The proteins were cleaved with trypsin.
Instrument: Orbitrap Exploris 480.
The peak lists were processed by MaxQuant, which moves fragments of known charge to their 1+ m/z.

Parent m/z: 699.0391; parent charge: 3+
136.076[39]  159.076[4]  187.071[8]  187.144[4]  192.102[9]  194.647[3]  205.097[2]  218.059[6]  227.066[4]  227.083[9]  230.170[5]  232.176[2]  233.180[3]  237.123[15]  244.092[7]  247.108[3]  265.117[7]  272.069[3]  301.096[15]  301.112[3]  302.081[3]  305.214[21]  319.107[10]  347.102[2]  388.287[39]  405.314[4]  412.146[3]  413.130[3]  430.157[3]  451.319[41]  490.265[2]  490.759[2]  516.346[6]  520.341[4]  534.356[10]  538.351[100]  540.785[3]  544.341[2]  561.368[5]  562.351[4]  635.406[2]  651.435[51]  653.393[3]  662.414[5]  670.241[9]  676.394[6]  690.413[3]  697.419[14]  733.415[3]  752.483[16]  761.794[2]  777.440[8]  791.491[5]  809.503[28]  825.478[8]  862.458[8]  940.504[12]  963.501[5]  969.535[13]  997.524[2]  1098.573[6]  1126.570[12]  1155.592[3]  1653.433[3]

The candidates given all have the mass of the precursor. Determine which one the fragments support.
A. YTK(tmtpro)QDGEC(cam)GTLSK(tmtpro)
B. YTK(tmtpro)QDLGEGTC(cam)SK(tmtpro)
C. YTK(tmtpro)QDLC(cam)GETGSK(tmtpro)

It's A: YTK(tmtpro)QDGEC(cam)GTLSK(tmtpro).

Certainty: high, 99%
Assignments:
y1 451.319
y2 538.351
y3 651.435
y4 752.483
y5 809.503
y6 969.535
y7 1098.573
y8 1155.592
b2 265.117
b3 697.419
b4 825.478
b5 940.504
b6 997.524
b7 1126.570
y2-H2O 520.341
y5-H2O 791.491
y7-H2O^2 540.785
b2-H2O 247.108
b6-H2O^2 490.265
a2 237.123
internal GT 159.076
internal GE 187.071
internal C(cam)G 218.059
internal QD 244.092
internal C(cam)GT-H2O 301.096
internal QDG 301.112
internal C(cam)GT 319.107
internal GEC(cam) 347.102
internal QDGE 430.157
internal TK(tmtpro)-H2O 516.346
internal TK(tmtpro) 534.356
internal K(tmtpro)Q 561.368
internal TK(tmtpro)Q 662.414
internal K(tmtpro)QD 676.394
internal K(tmtpro)QDG 733.415
internal TK(tmtpro)QD 777.440
imm(Y) 136.076
intact tag 305.214